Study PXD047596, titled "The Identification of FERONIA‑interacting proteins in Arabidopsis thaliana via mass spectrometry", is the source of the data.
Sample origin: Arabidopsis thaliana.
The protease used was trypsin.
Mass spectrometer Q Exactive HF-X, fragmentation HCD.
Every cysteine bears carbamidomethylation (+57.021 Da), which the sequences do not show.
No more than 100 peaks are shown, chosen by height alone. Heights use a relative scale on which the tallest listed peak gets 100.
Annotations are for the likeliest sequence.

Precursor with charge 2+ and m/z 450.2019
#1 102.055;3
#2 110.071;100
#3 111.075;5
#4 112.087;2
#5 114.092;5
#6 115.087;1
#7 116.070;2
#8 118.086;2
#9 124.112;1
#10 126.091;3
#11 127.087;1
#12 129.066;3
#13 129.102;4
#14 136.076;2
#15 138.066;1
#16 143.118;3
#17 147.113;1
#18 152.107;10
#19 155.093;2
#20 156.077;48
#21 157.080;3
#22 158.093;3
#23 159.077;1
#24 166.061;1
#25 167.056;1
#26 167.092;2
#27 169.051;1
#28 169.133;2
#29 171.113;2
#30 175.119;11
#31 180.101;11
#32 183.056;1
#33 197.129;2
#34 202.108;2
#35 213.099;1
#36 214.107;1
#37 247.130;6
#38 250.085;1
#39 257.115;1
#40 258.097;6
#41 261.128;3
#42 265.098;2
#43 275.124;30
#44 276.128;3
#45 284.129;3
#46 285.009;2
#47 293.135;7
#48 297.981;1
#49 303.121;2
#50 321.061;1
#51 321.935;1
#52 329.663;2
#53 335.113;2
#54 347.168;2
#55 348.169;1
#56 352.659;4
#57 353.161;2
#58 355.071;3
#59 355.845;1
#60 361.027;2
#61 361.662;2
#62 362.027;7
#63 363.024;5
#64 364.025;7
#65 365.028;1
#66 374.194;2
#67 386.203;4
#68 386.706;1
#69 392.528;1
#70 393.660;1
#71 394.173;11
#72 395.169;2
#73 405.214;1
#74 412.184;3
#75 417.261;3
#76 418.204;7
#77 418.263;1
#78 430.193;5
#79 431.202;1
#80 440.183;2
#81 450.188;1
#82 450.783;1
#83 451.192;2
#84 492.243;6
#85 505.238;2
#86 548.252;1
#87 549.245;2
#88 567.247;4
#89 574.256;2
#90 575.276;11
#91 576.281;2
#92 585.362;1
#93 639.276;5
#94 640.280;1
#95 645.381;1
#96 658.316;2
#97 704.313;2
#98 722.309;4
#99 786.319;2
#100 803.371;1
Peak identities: y1 +R 175.12 | y3 +TE 405.21 | y4 +S 492.24 | y5 +M[Oxidation] 639.28 | y6 +M[Oxidation] 786.32 | y6++ 393.66 | b2 +LM[Oxidation] 261.13 | y1-NH3 158.09 | y5-CH4SO 575.28 | y6-CH4SO++ 361.66 | b2-CH4SO 197.13 | precursor-CH4SO++ 418.20 | Imm-E 102.06 | Imm-R-NH3 112.09 | y5-CH4SO 13C 576.28 | y5 13C 640.28
Assignment: LM[Oxidation]M[Oxidation]STER
Confidence: 90%
Lower-ranked matches: n/a
Modified residues: oxidation on M2 and oxidation on M3 | Formula: C34H62N10O14S2 | Bonds covered: 5 of 6 | Neutral mass: 898.389 Da